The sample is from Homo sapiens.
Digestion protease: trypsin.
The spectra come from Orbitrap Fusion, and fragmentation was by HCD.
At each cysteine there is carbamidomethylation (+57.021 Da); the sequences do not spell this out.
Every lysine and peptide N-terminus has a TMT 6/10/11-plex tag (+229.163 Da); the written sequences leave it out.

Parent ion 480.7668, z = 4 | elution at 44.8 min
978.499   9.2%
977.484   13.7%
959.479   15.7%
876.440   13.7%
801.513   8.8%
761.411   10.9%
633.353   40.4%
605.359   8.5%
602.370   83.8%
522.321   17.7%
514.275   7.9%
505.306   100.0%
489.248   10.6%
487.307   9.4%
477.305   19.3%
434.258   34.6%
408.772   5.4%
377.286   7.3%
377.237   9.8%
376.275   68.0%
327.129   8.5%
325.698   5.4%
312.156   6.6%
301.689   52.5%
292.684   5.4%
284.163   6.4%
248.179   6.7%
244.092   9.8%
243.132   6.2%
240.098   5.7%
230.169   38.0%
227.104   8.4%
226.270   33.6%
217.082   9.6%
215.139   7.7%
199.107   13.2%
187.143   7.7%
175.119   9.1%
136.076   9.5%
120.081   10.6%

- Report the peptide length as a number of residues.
  Its length is 13 residues.

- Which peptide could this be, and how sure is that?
  FGAQQDTIEVPEK
Match probability: 0.99

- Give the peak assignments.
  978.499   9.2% [n/a]
977.484   13.7% [b7]
959.479   15.7% [b7-H2O]
876.440   13.7% [b6]
801.513   8.8% [n/a]
761.411   10.9% [b5]
633.353   40.4% [b4]
605.359   8.5% [a4]
602.370   83.8% [y3]
522.321   17.7% [n/a]
514.275   7.9% [n/a]
505.306   100.0% [n/a]
489.248   10.6% [n/a]
487.307   9.4% [y2-H2O]
477.305   19.3% [a3]
434.258   34.6% [b2]
408.772   5.4% [n/a]
377.286   7.3% [n/a]
377.237   9.8% [b1]
376.275   68.0% [y1]
327.129   8.5% [n/a]
325.698   5.4% [n/a]
312.156   6.6% [n/a]
301.689   52.5% [y3^2]
292.684   5.4% [y3-H2O^2]
284.163   6.4% [n/a]
248.179   6.7% [n/a]
244.092   9.8% [int(QD)]
243.132   6.2% [int(IE)]
240.098   5.7% [n/a]
230.169   38.0% [tag ion]
227.104   8.4% [int(PE)]
226.270   33.6% [n/a]
217.082   9.6% [int(DT)]
215.139   7.7% [int(TI)]
199.107   13.2% [int(PE-CO)]
187.143   7.7% [int(TI-CO)]
175.119   9.1% [n/a]
136.076   9.5% [n/a]
120.081   10.6% [imm. F]

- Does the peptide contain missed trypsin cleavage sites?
  There are none.

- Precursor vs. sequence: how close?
  Taking 480.7674 as the calculated m/z, the error equals -1.3 ppm.

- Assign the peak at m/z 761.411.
  Ion: b5. m/z: 761.411. Corresponds to the first 5 residues (FGAQQ), charge 1+.

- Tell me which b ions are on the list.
  b1, b2, b4, b5, b6 and b7.